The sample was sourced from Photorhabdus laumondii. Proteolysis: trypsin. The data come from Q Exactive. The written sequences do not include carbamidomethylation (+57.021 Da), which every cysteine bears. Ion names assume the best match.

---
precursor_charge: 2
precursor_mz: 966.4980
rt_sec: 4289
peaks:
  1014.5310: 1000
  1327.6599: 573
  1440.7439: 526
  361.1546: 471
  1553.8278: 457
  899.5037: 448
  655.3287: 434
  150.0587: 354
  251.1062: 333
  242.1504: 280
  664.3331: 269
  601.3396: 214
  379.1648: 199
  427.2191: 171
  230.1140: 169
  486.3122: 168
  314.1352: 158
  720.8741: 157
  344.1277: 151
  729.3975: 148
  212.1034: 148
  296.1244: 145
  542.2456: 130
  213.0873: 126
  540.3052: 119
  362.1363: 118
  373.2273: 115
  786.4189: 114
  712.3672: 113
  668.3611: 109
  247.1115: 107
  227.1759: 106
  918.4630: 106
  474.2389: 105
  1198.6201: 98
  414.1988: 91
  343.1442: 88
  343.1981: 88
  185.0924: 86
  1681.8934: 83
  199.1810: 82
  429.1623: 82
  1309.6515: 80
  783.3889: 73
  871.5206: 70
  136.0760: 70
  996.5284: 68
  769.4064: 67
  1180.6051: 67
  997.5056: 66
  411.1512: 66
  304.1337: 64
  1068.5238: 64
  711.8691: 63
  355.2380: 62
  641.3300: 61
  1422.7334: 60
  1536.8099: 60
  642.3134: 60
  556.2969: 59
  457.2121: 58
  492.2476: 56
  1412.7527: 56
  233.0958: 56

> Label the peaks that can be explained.
y1 150.0587, y2 251.1062, y3 379.1648, y4 492.2476, y8 918.4630, b3 373.2273, b4 486.3122, b5 601.3396, b6 729.3975, b7 786.4189, b8 899.5037, b9 1014.5310, b10^2 556.2969, b11 1198.6201, b12 1327.6599, b12^2 664.3331, b13 1440.7439, b13^2 720.8741, b14 1553.8278, b15 1681.8934, y2-18 233.0958, y3-18 361.1546, y3-17 362.1363, y4-18 474.2389, b6-17 712.3672, b9-18 996.5284, b9-17 997.5056, b11-18 1180.6051, b12-18 1309.6515, b12-18^2 655.3287, b13-18 1422.7334, b13-18^2 711.8691, b14-17 1536.8099, a8 871.5206, a13 1412.7527, internal PS 185.0924, internal IL-28 199.1810, internal QT-18 212.1034, internal DP 213.0873, internal IL 227.1759, internal QT 230.1140, internal LQ 242.1504, internal PSE-18 296.1244, internal PSE 314.1352, internal LQT 343.1981, internal LLQ 355.2380, internal LDQG 414.1988, internal PSEL 427.2191, internal DPSE 429.1623, internal PSELL 540.3052, internal PSELLQ 668.3611

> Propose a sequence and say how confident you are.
{"KMILDQGIDPSELLQTM": "99%"}

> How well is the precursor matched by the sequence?
With a calculated m/z of 966.4945, the error comes to +3.7 ppm.

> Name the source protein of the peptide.
DNA-binding protein (GPY51_17440, A0A6L9JMI1), residues 62 to 78.

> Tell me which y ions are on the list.
y1, y2, y3, y4 and y8.

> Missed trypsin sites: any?
1 altogether: after K1.